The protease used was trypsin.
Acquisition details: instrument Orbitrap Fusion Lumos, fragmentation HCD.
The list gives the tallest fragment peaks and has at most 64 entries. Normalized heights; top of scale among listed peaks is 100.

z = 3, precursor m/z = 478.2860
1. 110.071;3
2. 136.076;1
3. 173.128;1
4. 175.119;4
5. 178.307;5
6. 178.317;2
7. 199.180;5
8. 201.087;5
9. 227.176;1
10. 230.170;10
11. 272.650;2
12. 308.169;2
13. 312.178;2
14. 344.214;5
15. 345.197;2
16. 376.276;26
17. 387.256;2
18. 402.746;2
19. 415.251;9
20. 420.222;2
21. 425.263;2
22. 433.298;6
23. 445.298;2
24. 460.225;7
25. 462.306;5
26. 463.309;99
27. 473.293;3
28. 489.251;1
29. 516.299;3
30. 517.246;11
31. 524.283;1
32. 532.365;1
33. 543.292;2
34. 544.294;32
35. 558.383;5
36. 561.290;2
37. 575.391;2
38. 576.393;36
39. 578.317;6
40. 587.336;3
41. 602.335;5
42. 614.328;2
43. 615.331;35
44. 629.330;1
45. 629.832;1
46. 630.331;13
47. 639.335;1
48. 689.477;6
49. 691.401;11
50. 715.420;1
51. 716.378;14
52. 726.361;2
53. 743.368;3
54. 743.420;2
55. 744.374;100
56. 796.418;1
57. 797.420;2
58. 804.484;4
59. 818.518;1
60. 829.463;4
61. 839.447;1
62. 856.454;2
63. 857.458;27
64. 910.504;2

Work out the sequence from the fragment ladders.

Precursor record: m/z 478.2860 | charge 3+ | neutral mass 1431.836 Da.

y series from the C-terminal end, starting value H2O + H+ (19.018):
y1 376.276: +357.258 = K(+229.16)
y2 463.309: +87.033 = S
y3 576.393: +113.084 = L/I
y4 689.477: +113.084 = L/I
y5 818.518: +129.041 = E
Remaining mass between the last y ion and MH+: 614.33 = an open gap

b series, read from the N-terminus, beginning at a proton (1.007):
b1 344.214: +343.207 = N with the terminal +229.16
b2 415.251: +71.037 = A
b3 544.294: +129.043 = E
b4 615.331: +71.037 = A
b5 744.374: +129.043 = E
b6 857.458: +113.084 = L/I
MH+ - H2O - last b ion: 557.37 = an open gap

(+229.16)-NAEAELLSK(+229.16) is the matched peptide, and its calculated mass is 1431.834 Da. The steps do not tell L from I, so the letters chosen there are not shown by the ladders.

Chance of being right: 99%
Fragment matches: internal LL-CO (199.180); internal AE (201.087); internal LL (227.176); whole tag (230.170); b1 (344.214); y1 (376.276); a2 (387.256); b2 (415.251); y2-H2O (445.298); y2 (463.309); a3 (516.299); b3 (544.294); y3-H2O (558.383); y3 (576.393); a4 (587.336); b4 (615.331); y4 (689.477); a5 (716.378); b5-H2O (726.361); b5 (744.374); y5 (818.518); a6 (829.463); b6-H2O (839.447); b6 (857.458)